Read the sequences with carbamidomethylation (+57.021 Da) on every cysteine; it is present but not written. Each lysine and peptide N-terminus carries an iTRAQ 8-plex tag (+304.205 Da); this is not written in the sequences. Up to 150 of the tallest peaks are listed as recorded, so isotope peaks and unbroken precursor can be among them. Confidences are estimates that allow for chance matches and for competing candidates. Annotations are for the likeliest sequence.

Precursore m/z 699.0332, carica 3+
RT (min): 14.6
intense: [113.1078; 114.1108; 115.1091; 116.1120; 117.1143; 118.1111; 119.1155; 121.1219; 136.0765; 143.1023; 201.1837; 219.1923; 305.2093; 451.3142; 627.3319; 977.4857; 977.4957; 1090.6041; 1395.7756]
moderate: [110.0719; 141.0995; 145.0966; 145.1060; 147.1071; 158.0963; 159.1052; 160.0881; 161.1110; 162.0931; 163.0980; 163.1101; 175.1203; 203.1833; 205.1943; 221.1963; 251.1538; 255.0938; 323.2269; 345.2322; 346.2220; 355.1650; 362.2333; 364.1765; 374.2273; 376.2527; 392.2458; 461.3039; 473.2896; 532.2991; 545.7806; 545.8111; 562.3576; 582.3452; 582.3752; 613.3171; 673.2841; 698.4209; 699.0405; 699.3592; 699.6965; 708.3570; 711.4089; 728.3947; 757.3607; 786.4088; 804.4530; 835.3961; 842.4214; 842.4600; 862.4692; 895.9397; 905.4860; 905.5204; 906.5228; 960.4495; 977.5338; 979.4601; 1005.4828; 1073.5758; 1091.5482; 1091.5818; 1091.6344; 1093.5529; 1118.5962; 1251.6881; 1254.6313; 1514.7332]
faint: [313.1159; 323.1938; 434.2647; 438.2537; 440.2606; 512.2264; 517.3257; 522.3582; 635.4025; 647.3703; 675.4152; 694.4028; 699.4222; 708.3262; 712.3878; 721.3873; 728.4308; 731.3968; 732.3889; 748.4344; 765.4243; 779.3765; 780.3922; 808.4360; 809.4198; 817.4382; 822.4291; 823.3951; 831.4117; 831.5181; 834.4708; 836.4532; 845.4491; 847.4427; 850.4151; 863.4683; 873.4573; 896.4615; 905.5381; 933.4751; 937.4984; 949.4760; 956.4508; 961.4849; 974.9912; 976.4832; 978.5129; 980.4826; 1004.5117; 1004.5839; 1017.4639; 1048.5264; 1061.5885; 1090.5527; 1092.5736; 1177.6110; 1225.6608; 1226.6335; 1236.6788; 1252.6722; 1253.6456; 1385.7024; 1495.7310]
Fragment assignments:
y1 +K: 451.31
y3 +EM: 711.41
y6 +LYM: 1118.60
b2 +TR: 562.36
b4 +EG: 748.43
b5 +N: 862.47
b6 +D: 977.50
b8 +LY: 1253.65
b8(2+): 627.33
b10(2+) +ME: 757.36
b4-NH3: 731.40
b5-NH3: 845.45
b10-H2O: 1495.73
a5: 834.47
imm Y: 136.08
reporter: 113.11
reporter: 114.11
reporter: 115.11
reporter: 116.11
reporter: 117.11
reporter: 118.11
reporter: 119.12
reporter: 121.12
b5 isotope: 863.47
Call: TREGNDLYMEMK
Probability: 0.98
Modifications: only the fixed ones | Theoretical neutral mass: 2094.0699 Da | Cleavages seen: 8 of 11 | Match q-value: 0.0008 | Order taken from the database: T1-R2, E3-G4, L7-Y8

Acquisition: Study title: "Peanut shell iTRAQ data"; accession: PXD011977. The sample was taken from Arachis hypogaea. Sample details: run type: fraction series; material: shell; extract: high-pH reversed-phase peptide fraction; itraq channels: mixed treatment conditions. The proteins were cleaved with trypsin. Instrument = TripleTOF 5600.